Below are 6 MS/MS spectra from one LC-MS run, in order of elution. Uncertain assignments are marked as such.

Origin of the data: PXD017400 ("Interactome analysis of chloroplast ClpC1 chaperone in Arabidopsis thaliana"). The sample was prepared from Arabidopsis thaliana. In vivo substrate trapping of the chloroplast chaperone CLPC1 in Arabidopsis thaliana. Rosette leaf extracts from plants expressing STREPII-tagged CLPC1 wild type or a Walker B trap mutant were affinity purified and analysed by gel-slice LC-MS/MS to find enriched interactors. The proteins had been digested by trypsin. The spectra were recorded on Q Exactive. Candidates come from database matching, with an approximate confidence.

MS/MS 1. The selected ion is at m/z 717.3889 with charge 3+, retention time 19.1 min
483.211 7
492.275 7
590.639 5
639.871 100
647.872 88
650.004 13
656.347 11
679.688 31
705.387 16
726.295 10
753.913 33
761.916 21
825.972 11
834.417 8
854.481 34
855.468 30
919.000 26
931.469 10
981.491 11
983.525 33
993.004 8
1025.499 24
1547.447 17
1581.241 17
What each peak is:
983.525 y8
492.275 y8(2+)
647.872 y11(2+) +P[Oxidation]VV
705.387 y12(2+) +D
761.916 y13(2+) +L
825.972 y14(2+) +K
854.481 y15(2+) +G
919.000 y16(2+) +E
Putative IDs:
  LAEEGKLDP[Oxidation]VVGRQPQIER, probability 0.30
Neutral mass: 2149.145 Da

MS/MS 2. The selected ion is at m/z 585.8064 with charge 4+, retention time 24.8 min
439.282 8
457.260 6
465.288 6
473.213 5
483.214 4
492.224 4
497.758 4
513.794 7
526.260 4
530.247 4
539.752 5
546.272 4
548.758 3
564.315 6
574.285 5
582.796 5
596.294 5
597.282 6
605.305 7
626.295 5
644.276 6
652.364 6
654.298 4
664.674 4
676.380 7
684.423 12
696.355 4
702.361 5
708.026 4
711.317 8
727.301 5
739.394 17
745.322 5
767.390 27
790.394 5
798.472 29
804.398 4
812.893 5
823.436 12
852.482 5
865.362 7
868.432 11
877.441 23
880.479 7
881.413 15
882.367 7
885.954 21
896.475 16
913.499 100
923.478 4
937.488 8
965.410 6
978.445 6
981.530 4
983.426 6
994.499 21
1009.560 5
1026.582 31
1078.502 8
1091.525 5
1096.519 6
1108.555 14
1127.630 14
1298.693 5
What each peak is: nothing assigned
Putative IDs: none found
Neutral mass: 2339.196 Da

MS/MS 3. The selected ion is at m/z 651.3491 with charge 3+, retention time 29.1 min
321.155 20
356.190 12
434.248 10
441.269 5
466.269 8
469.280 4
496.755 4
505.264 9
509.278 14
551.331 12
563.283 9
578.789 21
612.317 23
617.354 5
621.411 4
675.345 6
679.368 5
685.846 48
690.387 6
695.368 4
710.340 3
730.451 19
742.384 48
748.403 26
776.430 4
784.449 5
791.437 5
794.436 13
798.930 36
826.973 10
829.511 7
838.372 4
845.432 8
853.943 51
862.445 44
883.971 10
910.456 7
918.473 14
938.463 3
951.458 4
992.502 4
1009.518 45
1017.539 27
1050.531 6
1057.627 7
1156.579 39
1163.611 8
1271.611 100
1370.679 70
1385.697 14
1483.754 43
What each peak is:
321.155 y2 +C[Propionamide]K
434.248 y3 +L
563.283 y4 +E
748.403 y6 +GK
862.445 y7 +N
1009.518 y8 +F
505.264 y8(2+)
1156.579 y9 +F
578.789 y9(2+)
1271.611 y10 +D
1370.679 y11 +V
685.846 y11(2+)
1483.754 y12 +L
742.384 y12(2+)
798.930 y13(2+) +L
356.190 b3 +VQQ
469.280 b4 +L
695.368 b12(2+)
845.432 y7-17
992.502 y8-17
496.755 y8-17(2+)
853.943 y14-18(2+)
918.473 y15-17(2+)
441.269 internal-LLVD
Putative IDs:
  VQQLLVDFFNGKELC[Propionamide]K, probability 0.75
Neutral mass: 1951.025 Da

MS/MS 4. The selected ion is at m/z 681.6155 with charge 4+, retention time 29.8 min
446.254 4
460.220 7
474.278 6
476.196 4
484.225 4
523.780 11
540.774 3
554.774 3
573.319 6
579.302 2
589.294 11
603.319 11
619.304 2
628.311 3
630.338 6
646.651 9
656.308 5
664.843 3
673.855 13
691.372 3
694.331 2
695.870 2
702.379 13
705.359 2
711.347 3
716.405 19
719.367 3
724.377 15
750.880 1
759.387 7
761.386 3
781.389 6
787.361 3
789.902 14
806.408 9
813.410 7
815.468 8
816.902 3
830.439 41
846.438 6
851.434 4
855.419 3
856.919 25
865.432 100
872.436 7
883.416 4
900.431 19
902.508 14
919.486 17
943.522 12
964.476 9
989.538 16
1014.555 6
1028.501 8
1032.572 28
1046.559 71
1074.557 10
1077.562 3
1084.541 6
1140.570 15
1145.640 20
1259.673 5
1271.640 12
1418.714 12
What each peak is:
474.278 y4
603.319 y5 +E
716.405 y6 +I
815.468 y7 +V
902.508 y8 +S
989.538 y9 +S
1046.559 y10 +G
523.780 y10(2+)
573.319 y11(2+) +V
1259.673 y12 +N
630.338 y12(2+)
673.855 y13(2+) +S
724.377 y14(2+) +T
846.438 y16(2+) +IM
705.359 b6
806.408 b7 +T
919.486 b8 +L
1032.572 b9 +L
1145.640 b10 +I
789.902 b14(2+)
664.843 y13-18(2+)
1014.555 b9-18
781.389 b14-17(2+)
830.439 b15-18(2+)
Putative IDs:
  TVDFKNTLLIMTSNVGSSVIEK[Carbamidomethyl]GGR, probability 0.70
Neutral mass: 2722.433 Da

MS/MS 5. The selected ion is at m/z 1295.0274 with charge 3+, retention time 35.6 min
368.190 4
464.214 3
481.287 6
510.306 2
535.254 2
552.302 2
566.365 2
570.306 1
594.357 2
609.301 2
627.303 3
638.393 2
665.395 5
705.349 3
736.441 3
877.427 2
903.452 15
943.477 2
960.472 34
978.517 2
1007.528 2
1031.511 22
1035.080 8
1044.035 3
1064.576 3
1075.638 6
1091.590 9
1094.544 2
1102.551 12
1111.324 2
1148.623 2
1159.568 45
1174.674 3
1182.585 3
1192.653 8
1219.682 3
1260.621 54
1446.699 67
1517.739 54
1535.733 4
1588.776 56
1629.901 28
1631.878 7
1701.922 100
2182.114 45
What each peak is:
464.214 y4
535.254 y5 +A
705.349 y7 +GL
903.452 y9 +PT
960.472 y10 +G
1031.511 y11 +A
1102.551 y12 +A
1159.568 y13 +G
1260.621 y14 +T
1446.699 y15 +W
1517.739 y16 +A
1588.776 y17 +A
2182.114 y23
627.303 b6
1064.576 b10
1192.653 b11 +K
1701.922 b16
1035.080 b20(2+)
609.301 b6-18
1174.674 b11-18
368.190 internal-PGVN
566.365 internal-PNILK
594.357 internal-PGVNIL
Putative IDs:
  [Carbamidomethyl]-GPNSITPNILKPDLIAPGVNILAAWTGAAGPTGLASDSR, probability 0.35
Neutral mass: 3882.060 Da

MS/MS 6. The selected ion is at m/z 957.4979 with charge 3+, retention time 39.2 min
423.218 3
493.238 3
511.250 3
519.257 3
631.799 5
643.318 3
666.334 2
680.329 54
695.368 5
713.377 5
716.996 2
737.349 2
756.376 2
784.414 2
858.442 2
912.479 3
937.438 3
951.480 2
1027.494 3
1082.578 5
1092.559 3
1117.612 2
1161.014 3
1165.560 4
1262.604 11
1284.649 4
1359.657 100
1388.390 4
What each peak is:
519.257 y4
666.334 y5 +F
737.349 y6 +A
937.438 y8 +AE
1165.560 y10 +EV
1262.604 y11 +P
631.799 y11(2+)
1359.657 y12 +P
680.329 y12(2+)
713.377 b7
784.414 b8 +A
912.479 b9 +Q
1082.578 b11 +GL
1284.649 b13 +SD
511.250 b5-18
695.368 b7-18
951.480 precursor-17(3+)
Putative IDs:
  EQVTALAAQGLSDLLPPEVAEAFWGEK picked at isotope +1, probability 0.90
PTMs: none
Theoretical neutral mass: 2868.4545 Da
Neutral mass: 2869.472 Da (M+1 peak)